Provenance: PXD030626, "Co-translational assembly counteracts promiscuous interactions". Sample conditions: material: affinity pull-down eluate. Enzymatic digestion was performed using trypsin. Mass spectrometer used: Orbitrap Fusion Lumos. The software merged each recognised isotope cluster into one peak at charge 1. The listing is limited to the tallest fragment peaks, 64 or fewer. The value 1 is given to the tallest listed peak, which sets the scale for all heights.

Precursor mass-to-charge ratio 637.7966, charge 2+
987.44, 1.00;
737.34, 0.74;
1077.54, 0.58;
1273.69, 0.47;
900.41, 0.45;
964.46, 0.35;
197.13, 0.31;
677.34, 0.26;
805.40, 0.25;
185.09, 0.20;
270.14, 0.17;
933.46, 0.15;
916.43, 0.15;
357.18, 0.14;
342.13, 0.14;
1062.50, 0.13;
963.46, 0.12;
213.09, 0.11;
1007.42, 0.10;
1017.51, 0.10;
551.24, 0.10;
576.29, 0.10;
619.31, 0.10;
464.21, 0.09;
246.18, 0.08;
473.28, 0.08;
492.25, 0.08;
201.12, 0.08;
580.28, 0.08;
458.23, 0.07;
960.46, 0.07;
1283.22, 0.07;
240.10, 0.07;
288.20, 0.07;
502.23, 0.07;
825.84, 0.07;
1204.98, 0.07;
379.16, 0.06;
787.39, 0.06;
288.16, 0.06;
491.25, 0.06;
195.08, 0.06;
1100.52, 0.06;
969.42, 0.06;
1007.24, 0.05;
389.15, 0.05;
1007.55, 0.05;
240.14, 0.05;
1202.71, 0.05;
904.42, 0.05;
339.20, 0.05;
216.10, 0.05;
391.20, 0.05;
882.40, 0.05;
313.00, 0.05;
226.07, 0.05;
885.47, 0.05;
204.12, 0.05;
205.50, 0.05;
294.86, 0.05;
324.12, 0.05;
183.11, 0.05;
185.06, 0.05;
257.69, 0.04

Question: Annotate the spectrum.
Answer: [(464.21, "y4"), (551.24, "y5"), (737.34, "y7"), (900.41, "y8"), (987.44, "y9"), (1100.52, "y10"), (288.16, "b3"), (882.40, "y8-H2O"), (969.42, "y9-H2O"), (270.14, "b3-H2O"), (357.18, "b4-H2O"), (619.31, "b6-H2O")]

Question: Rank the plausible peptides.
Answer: SSISYVSSSSDR, 0.99